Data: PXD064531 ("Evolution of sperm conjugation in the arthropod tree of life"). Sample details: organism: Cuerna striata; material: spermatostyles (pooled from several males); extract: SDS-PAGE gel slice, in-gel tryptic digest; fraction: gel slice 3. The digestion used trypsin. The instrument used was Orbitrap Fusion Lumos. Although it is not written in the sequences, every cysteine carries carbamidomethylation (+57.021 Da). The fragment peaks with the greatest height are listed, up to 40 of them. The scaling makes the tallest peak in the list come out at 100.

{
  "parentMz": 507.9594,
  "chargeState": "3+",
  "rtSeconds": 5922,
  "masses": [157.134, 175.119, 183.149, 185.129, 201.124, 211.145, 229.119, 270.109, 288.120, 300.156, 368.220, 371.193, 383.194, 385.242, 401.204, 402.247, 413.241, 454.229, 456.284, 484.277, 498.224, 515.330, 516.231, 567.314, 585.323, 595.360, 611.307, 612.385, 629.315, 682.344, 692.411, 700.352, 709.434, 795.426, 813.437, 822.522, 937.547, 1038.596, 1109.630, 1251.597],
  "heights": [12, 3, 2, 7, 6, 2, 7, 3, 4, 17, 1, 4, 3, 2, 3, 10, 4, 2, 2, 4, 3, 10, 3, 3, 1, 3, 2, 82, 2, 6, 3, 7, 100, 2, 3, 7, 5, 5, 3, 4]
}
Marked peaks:
ion	m/z
y7	709.434
y6	612.385
b3	300.156
a2	157.134
y5	515.330
y4	402.247
int LD	229.119
b7	700.352
b2	185.129
y8	822.522
int LD-CO	201.124
b7-H2O	682.344
y9	937.547
y10	1038.596
b5	484.277
b4	413.241
int ATD	288.120
b6-H2O	567.314
y7-NH3	692.411
int DLAT	401.204
y6-NH3	595.360
int ATD-H2O	270.109
b8	813.437
y1	175.119
y11	1109.630
int LP-CO	183.149
a4	385.242
b8-H2O	795.426
int LP	211.145
a5	456.284
b6	585.323
Suggested sequence: ALDLATDLPPLGGIR, very high
Mods: none; Elemental formula: C68H116N18O21; Theoretical neutral mass: 1520.8562 Da; Precursor error: +0.1 ppm; Matched intensity: 93%; Precursor neutral mass: 1520.856 Da; Order not fixed by the main ion series: A1-L2, G12-I14